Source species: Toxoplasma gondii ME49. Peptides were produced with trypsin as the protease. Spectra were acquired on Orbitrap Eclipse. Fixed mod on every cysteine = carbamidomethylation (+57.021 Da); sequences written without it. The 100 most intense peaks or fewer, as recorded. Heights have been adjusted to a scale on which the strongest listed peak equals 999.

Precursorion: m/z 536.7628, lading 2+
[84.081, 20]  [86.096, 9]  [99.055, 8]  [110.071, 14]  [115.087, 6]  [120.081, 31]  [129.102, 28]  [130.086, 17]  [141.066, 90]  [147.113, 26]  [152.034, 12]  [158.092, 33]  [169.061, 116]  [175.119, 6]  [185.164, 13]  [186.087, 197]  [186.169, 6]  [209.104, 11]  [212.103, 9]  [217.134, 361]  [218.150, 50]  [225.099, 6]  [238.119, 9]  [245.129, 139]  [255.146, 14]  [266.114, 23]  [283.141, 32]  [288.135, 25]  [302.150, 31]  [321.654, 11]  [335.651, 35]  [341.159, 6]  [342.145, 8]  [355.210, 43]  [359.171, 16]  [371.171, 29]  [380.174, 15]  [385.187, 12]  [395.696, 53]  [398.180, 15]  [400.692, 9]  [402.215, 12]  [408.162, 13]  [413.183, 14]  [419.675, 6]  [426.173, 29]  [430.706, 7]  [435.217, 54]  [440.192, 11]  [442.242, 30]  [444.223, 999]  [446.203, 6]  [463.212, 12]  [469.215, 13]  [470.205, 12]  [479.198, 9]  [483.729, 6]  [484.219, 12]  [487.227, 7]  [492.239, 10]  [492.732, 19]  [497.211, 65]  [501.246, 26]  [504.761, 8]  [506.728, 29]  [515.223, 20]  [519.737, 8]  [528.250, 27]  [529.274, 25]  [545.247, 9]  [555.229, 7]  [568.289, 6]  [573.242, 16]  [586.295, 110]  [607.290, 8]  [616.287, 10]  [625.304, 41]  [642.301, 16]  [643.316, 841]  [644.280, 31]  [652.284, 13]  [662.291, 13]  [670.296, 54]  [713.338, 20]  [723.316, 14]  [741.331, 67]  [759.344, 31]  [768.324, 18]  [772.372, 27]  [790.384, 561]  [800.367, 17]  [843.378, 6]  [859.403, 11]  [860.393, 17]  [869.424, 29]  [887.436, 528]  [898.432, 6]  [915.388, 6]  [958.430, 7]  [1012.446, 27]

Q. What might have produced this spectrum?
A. {"ANPFGGSSHAK": 0.99}

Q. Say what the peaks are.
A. y(1) 147.113; y(2) 218.150; y(3) 355.210; y(4) 442.242; y(5) 529.274; y(6) 586.295; y(7) 643.316; y(8) 790.384; y(8)^2+ 395.696; y(9) 887.436; y(9)^2+ 444.223; y(10)^2+ 501.246; b(2) 186.087; b(3) 283.141; b(5) 487.227; y(1)-H2O 129.102; y(1)-NH3 130.086; y(6)-H2O 568.289; y(7)-H2O 625.304; y(8)-H2O 772.372; y(9)-H2O 869.424; y(9)-H2O^2+ 435.217; y(10)-H2O^2+ 492.239; y(10)-NH3^2+ 492.732; b(2)-NH3 169.061; b(3)-NH3 266.114; b(4)-NH3 413.183; b(5)-H2O 469.215; b(5)-NH3 470.205; b(9)-NH3^2+ 419.675; a(2) 158.092; a(3) 255.146; parent-NH3^2+ 528.250; internal HA 209.104; internal NP 212.103; internal PF-CO 217.134; internal SH 225.099; internal PF 245.129; internal PFG 302.150; internal NPF 359.171; internal PFGGS 446.203; Imm-K-NH3 84.081; Imm-H 110.071; Imm-F 120.081

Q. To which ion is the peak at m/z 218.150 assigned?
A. Ion y(2) is the peak at m/z 218.150: the last 2 residues (AK), charge 1+.

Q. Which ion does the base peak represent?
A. It is y(9)^2+ at m/z 444.223: the last 9 residues (PFGGSSHAK), charge 2+.

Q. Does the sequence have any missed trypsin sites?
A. No site was missed.